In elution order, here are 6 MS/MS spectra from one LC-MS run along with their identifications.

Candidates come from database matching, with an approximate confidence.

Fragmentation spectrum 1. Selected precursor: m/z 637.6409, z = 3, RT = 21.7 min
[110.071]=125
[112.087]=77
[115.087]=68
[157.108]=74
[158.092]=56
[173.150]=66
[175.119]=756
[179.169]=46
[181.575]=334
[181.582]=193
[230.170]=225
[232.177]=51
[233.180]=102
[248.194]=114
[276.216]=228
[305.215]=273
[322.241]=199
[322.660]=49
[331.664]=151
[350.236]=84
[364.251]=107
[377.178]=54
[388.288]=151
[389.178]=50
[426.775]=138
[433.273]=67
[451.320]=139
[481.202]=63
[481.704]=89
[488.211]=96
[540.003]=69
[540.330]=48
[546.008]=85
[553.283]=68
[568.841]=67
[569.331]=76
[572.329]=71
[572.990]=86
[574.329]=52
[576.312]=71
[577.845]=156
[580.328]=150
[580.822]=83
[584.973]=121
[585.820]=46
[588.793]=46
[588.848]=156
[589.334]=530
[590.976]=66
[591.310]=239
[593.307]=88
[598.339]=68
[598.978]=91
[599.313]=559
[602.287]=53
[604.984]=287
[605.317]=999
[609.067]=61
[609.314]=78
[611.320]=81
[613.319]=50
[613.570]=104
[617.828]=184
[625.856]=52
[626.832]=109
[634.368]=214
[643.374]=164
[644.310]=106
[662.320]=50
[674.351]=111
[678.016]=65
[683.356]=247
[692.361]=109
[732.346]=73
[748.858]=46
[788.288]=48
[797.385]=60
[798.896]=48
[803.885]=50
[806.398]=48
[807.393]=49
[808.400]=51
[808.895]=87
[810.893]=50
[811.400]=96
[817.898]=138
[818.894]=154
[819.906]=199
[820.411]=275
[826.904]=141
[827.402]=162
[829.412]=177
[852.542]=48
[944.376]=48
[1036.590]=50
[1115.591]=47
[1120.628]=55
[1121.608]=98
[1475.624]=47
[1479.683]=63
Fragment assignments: y1+ +R 175.119, y3+ +SD 377.178, y5+ +ER 662.320, y5++ 331.664, y6++ +D 389.178, b2+ +[TMTpro]-K[TMTpro]D 852.542, b2++ 426.775, y1-H2O+ 157.108, y1-NH3+ 158.092, y5-H2O+ 644.310, y5-H2O++ 322.660, y8-H3PO4++ 481.202, b4-H3PO4+ 1036.590, b5-H3PO4++ 576.312, b9-H3PO4++ 819.906, precursor-H3PO4+++ 604.984, R-NH3 immonium 112.087, tag ion 305.215, b9-H3PO4++ isotope 820.411
Top candidate: [TMTpro]-K[TMTpro]DS[Phospho]DDERSDR (99%)
Source protein: GTPase-activating protein and VPS9 domain-containing protein 1 (Gapvd1, Q6PAR5)
Taxon: Mus musculus

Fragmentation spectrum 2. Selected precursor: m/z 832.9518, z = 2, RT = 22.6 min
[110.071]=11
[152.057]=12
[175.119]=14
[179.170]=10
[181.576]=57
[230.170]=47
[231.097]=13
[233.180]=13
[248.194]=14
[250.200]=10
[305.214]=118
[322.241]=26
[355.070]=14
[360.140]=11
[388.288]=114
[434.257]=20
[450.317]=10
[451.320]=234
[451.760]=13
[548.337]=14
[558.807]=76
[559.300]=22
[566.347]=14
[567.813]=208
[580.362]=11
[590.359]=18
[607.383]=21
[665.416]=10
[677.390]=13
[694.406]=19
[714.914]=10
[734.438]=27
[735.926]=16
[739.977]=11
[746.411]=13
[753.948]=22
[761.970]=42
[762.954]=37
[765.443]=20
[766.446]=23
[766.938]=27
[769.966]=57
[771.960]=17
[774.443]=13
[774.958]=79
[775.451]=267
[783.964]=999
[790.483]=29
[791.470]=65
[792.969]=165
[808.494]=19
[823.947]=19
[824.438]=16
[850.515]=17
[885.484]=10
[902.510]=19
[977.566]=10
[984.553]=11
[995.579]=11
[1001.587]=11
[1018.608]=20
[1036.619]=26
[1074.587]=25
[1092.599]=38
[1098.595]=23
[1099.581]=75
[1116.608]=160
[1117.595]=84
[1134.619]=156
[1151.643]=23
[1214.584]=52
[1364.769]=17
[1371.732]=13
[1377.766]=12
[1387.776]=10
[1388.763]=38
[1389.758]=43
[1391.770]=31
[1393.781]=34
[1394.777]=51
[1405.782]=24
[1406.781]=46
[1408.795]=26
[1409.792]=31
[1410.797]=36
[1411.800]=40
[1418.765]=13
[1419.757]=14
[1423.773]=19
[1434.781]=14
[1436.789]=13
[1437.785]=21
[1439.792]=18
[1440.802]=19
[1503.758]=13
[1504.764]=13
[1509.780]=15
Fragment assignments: y1+ +K[TMTpro] 451.320, y2+ +D 566.347, y3+ +V 665.416, b1+ +[TMTpro]-E 434.257, b2+ +R 590.359, b3+ +S 677.390, b7+ 1214.584, y2-H2O+ 548.337, y4-H3PO4+ 734.438, y6-H3PO4+ 977.566, b5-H3PO4+ 902.510, b5-H3PO4++ 451.760, b6-H3PO4+ 1001.587, b7-H3PO4+ 1116.608, b7-H3PO4++ 558.807, precursor-H3PO4++ 783.964, precursor-H2O++ 823.947, precursor-NH3++ 824.438, tag ion 305.214
Top candidate: [TMTpro]-ERSRS[Phospho]VDK[TMTpro] (95%)
Source protein: Arginine/serine-rich protein PNISR (Pnisr, A2AJT4)
Taxon: Mus musculus

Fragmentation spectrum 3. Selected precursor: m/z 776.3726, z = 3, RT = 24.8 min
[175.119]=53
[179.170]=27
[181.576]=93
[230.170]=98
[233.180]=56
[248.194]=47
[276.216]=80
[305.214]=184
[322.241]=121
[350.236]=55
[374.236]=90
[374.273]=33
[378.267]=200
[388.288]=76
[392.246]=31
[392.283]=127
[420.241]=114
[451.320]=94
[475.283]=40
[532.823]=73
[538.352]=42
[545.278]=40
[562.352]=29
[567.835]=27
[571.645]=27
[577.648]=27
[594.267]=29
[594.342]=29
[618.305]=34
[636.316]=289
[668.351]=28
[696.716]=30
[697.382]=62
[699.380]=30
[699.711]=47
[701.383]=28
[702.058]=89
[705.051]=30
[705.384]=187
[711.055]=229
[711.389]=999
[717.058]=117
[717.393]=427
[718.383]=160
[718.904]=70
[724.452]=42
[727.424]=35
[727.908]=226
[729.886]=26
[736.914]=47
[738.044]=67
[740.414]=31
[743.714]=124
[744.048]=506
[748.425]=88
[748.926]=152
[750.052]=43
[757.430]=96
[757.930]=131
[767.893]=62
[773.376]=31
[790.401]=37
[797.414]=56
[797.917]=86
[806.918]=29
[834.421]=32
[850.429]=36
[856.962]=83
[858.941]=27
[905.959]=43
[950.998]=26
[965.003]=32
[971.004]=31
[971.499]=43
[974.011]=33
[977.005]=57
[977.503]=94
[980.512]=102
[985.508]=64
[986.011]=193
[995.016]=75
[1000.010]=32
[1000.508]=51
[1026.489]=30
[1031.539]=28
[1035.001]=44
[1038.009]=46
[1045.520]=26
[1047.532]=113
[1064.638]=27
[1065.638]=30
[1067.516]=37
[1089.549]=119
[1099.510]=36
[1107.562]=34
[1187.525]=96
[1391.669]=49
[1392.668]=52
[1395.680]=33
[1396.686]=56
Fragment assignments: y1+ +K[TMTpro] 451.320, y2+ +S 538.352, y4+ +SV 724.452, y7+ +PSR 1064.638, y7++ 532.823, b1+ +[TMTpro]-D 420.241, b3+ +TD 636.316, b4+ +H 773.376, y11-H3PO4++ 797.414, b3-H2O+ 618.305, a1+ 392.246, precursor-H3PO4+++ 743.714, tag ion 305.214, y11-H3PO4++ isotope 797.917, y7+ isotope 1065.638
Top candidate: [TMTpro]-DTDHS[Phospho]RS[Phospho]PSRSVSK[TMTpro] (90%)
Source protein: Serine/arginine-rich splicing factor 4 (Srsf4, Q8VE97)
Taxon: Mus musculus

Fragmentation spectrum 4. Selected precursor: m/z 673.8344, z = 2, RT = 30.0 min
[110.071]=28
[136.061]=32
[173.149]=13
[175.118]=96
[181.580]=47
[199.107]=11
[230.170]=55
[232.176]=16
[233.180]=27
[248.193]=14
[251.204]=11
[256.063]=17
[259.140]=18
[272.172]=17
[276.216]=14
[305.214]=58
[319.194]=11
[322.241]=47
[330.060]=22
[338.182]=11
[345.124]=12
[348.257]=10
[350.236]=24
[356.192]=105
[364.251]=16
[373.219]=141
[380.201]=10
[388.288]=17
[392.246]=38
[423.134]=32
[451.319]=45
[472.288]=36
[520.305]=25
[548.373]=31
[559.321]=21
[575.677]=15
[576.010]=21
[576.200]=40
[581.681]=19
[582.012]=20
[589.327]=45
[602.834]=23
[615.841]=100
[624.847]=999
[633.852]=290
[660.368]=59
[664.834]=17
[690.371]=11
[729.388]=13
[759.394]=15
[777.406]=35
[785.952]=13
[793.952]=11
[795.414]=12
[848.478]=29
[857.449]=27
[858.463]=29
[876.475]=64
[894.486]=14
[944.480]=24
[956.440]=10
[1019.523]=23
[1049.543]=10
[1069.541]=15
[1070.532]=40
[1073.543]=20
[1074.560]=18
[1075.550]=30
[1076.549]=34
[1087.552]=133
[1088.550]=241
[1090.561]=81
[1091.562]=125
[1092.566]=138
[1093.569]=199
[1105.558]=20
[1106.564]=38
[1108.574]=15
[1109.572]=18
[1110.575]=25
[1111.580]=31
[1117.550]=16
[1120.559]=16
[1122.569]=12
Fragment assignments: y1+ +R 175.118, y3+ +PT 373.219, y4+ +V 472.288, y5+ +S 559.321, y6+ +T 660.368, b1+ +[TMTpro]-S 392.246, b2+ +Q 520.305, y2-NH3+ 259.140, y3-NH3+ 356.192, y7-H3PO4+ 729.388, y8-H3PO4+ 857.449, b3-H3PO4+ 589.327, b4-H3PO4+ 690.371, b5-H3PO4+ 777.406, b6-H3PO4+ 876.475, b6-H2O+ 956.440, a1+ 364.251, precursor-H3PO4++ 624.847, precursor-H2O++ 664.834, int. PT 199.107, tag ion 305.214
Top candidate: [TMTpro]-SQS[Phospho]TSVPTR (99%)

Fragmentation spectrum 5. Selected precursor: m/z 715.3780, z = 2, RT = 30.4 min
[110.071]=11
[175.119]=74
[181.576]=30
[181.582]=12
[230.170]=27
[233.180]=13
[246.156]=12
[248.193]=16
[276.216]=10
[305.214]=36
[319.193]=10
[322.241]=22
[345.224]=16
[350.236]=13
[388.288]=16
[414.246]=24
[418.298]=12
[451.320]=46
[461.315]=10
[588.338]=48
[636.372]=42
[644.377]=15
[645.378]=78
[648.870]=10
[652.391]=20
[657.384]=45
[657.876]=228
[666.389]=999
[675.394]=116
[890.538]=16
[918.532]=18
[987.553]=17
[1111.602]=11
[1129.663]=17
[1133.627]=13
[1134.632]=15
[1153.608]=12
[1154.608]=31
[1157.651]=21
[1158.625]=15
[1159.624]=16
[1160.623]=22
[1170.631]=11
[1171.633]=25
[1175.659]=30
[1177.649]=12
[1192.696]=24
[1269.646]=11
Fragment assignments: y1+ +R 175.119, y2+ +A 246.156, y3+ +V 345.224, b1+ +[TMTpro]-L 418.298, b5+ 918.532, y4-H3PO4+ 414.246, b6-H3PO4+ 987.553, b8-H3PO4+ 1157.651, a5+ 890.538, precursor-H3PO4++ 666.389, tag ion 305.214
Top candidate: [TMTpro]-LTRNES[Phospho]VAR (99%)
Source protein: [F-actin]-monooxygenase MICAL3 (Mical3, Q8CJ19)
Taxon: Mus musculus

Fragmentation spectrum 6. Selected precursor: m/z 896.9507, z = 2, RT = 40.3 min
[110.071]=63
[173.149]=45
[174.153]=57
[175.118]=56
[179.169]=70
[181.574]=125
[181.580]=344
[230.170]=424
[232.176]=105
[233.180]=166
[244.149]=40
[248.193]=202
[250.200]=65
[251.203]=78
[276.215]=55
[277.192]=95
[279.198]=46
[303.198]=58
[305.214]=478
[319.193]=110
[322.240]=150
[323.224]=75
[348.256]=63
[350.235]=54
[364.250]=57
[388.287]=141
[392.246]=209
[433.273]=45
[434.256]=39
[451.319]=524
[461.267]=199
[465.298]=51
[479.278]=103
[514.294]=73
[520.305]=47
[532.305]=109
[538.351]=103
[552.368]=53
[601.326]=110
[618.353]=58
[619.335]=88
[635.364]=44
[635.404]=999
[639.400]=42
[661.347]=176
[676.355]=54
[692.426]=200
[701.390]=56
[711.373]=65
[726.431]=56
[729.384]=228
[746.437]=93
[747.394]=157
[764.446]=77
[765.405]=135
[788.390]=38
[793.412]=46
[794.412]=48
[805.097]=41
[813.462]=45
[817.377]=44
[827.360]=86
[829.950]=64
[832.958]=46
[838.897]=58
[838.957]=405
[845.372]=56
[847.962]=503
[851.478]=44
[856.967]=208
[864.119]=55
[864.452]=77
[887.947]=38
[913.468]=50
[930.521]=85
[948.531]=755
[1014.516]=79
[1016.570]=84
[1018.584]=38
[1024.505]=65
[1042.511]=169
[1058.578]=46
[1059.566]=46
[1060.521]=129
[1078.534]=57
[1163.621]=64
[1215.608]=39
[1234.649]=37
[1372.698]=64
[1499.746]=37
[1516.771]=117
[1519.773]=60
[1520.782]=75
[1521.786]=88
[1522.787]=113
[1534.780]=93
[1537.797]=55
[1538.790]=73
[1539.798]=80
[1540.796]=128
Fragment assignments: y1+ +K[TMTpro] 451.319, y2+ +S 538.351, y3+ +P 635.404, y4+ +E 764.446, y5+ +S 851.478, y6+ +P 948.531, y8+ +SQ 1163.621, y9+ +A 1234.649, b1+ +[TMTpro]-S 392.246, b5+ 845.372, y4-H2O+ 746.437, y6-H2O+ 930.521, y7-H2O+ 1058.578, y7-NH3+ 1059.566, b2-H3PO4+ 461.267, b3-H3PO4+ 532.305, b4-H3PO4+ 619.335, b5-H3PO4+ 747.394, b5-H2O+ 827.360, b8-H3PO4+ 1060.521, a1+ 364.250, a5+ 817.377, precursor-H3PO4++ 847.962, precursor-H2O++ 887.947, tag ion 305.214
Top candidate: [TMTpro]-SS[Phospho]ASQPSEPSK[TMTpro] (90%); else [TMTpro]-SSAS[Phospho]QPSEPSK[TMTpro] (10%)
Localization is not certain.
Source protein: Phospholipase DDHD1 (Ddhd1, Q80YA3)
Taxon: Mus musculus

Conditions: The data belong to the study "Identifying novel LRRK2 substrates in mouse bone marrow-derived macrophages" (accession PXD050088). Origin (species): Mus musculus. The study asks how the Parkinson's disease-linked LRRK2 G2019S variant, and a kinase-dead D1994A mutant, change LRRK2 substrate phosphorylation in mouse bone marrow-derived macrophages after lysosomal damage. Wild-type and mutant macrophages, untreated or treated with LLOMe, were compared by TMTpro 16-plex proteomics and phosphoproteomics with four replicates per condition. Sample conditions: material: bone marrow-derived macrophages. Enzyme used for proteolysis: trypsin. How were the spectra acquired? On Orbitrap Eclipse, using HCD.